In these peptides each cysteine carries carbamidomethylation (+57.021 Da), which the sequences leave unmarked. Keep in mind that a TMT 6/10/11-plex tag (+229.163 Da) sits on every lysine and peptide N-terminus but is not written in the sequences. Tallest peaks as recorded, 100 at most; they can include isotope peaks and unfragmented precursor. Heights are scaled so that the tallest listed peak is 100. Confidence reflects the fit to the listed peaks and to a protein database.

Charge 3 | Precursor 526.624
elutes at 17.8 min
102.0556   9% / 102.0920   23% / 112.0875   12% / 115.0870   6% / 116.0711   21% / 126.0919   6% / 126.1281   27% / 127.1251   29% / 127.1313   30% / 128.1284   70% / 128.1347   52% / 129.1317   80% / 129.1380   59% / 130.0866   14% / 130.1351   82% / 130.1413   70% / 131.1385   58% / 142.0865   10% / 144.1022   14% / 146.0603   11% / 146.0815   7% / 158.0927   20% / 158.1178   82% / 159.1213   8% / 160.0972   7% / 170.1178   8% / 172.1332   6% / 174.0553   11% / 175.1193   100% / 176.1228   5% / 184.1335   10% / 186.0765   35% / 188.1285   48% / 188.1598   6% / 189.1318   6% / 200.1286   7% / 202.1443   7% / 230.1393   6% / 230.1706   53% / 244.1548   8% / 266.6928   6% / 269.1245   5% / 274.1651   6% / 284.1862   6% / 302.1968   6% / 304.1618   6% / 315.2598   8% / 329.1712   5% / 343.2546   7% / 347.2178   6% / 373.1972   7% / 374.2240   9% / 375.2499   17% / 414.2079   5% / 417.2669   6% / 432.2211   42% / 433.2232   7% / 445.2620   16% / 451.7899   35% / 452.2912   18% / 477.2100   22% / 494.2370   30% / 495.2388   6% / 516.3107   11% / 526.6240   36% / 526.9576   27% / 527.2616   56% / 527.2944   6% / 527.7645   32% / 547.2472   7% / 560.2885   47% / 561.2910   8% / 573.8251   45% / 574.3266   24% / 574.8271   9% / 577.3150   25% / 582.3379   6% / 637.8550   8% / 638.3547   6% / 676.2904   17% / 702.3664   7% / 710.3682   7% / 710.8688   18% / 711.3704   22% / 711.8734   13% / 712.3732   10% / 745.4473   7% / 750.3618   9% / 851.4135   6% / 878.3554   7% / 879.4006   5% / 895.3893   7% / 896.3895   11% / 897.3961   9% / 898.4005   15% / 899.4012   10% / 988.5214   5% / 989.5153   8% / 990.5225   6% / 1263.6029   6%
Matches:
1) LKSDEDQER: near certain
Modifications: only the fixed ones; Formula: C60[13C]8H114N16[15N]2O24; Theoretical neutral mass: 1576.8462 Da; Intensity explained: 55%; Protein's organism: Mus musculus; Neutral mass: 1576.850 Da
Peaks accounted for: y1 = 175.1193 | reporter ion = 130.1351 | reporter ion = 129.1317 | reporter ion = 128.1284 | reporter ion = 130.1413 | reporter ion = 129.1380 | reporter ion = 131.1385 | tag ion = 230.1706 | reporter ion = 128.1347 | b6^2 = 573.8251 | y3 = 432.2211 | p^3 = 526.6240 | b4^2 = 451.7899 | reporter ion = 127.1313 | reporter ion = 127.1251 | p^3+i = 526.9576 | reporter ion = 126.1281 | b6^2+i = 574.3266 | y1-NH3 = 158.0927 | b4^2+i = 452.2912 | y5 = 676.2904 | imm(R-NH3) = 112.0875 | b5^2 = 516.3107 | b6^2+2i = 574.8271 | imm(E) = 102.0556 | a1 = 315.2598 | b7^2 = 637.8550 | y7 = 878.3554 | y4 = 547.2472 | y3+i = 433.2232 | b1 = 343.2546 | p^3+2i = 527.2944 | y2 = 304.1618 | b7^2+i = 638.3547 | y3-H2O = 414.2079 | y1+i = 176.1228

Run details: Taxonomy: Mus musculus. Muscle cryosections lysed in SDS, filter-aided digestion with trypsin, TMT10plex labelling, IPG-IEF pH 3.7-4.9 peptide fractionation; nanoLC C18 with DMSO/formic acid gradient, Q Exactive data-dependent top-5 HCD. Experimental condition: strain: C57BL/6 background; material: tibialis anterior muscle; health: mixed: healthy and Duchenne muscular dystrophy models; time: 80 weeks of age; multiplexed genotypes: wild type, mdx, mdx52 (3 mice each); fraction: IEF fraction 40. Enzymatic digestion was performed using trypsin. MS2 spectra: HCD, acquired on Q Exactive.